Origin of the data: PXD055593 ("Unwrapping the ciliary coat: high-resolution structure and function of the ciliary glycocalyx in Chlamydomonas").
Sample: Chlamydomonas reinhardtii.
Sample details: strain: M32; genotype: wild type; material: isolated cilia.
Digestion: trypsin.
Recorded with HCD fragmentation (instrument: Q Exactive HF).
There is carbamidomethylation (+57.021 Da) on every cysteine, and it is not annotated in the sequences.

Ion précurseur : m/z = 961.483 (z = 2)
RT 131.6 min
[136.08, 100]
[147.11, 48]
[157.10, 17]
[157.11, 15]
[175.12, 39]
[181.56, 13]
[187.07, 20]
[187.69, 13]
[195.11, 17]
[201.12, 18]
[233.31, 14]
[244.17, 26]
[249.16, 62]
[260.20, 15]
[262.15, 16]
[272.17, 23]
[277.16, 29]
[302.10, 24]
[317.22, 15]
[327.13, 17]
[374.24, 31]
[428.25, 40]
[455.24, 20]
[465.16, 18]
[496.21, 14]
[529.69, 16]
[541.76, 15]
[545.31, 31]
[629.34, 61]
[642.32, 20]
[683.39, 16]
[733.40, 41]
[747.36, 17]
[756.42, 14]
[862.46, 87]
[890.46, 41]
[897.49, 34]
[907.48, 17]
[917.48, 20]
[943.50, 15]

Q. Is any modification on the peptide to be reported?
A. The answer is no.

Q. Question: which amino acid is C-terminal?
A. Lysine, K.

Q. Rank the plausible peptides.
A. {"LYGEDALKDGISDGNGGLK": "99%"}

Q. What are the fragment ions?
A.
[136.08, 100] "Y immonium"
[147.11, 48] "y1"
[157.10, 17] "unknown"
[157.11, 15] "unknown"
[175.12, 39] "unknown"
[181.56, 13] "unknown"
[187.07, 20] "unknown"
[187.69, 13] "unknown"
[195.11, 17] "unknown"
[201.12, 18] "unknown"
[233.31, 14] "unknown"
[244.17, 26] "unknown"
[249.16, 62] "a2"
[260.20, 15] "y2"
[262.15, 16] "unknown"
[272.17, 23] "unknown"
[277.16, 29] "b2"
[302.10, 24] "internal GED"
[317.22, 15] "y3"
[327.13, 17] "unknown"
[374.24, 31] "y4"
[428.25, 40] "internal DALK"
[455.24, 20] "unknown"
[465.16, 18] "internal YGED"
[496.21, 14] "unknown"
[529.69, 16] "unknown"
[541.76, 15] "unknown"
[545.31, 31] "y6"
[629.34, 61] "unknown"
[642.32, 20] "y7-H2O"
[683.39, 16] "unknown"
[733.40, 41] "unknown"
[747.36, 17] "y8"
[756.42, 14] "unknown"
[862.46, 87] "unknown"
[890.46, 41] "b8"
[897.49, 34] "unknown"
[907.48, 17] "unknown"
[917.48, 20] "unknown"
[943.50, 15] "unknown"